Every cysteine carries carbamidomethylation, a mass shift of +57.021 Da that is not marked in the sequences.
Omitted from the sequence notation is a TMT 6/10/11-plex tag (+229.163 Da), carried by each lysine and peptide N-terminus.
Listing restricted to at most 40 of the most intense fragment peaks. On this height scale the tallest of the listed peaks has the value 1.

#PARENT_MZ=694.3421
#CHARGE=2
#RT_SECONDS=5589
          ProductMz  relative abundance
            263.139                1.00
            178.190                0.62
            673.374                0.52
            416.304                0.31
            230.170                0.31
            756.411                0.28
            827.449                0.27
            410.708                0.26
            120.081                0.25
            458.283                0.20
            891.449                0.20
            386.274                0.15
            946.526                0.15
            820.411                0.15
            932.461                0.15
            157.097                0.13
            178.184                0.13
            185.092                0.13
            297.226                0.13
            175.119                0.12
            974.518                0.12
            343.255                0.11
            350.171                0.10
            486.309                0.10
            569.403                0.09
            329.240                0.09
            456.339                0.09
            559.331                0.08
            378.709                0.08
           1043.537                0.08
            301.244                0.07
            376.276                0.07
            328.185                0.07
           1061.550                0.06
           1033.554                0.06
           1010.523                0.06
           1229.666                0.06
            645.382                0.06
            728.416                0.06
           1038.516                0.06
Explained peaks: 263.139 -> y2; 350.171 -> y3; 329.240 -> b1; 458.283 -> b2; 559.331 -> b3; 673.374 -> b4; 820.411 -> b5; 891.449 -> b6; 1038.516 -> b7; 756.411 -> b5-CH4SO; 827.449 -> b6-CH4SO; 974.518 -> b7-CH4SO; 1061.550 -> b8-CH4SO; 301.244 -> a1; 645.382 -> a4; 1010.523 -> a7; 120.081 -> imm. F; 230.170 -> intact tag
Peptide call: VETNM[Oxidation]AFSPF
Estimated confidence: near certain
PTMs: oxidation on M5 | Formula: C60[13C]4H95N12[15N]O19S | Theoretical neutral mass: 1386.6692 Da | Cleavages seen: 8 of 9 | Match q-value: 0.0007 | Neutral mass: 1386.670 Da | Order not shown by the fragments: P9-F10

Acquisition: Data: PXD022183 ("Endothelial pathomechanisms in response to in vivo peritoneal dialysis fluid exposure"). organism=Homo sapiens. The proteins were cleaved with trypsin. The instrument was Q Exactive, and the fragmentation method was HCD.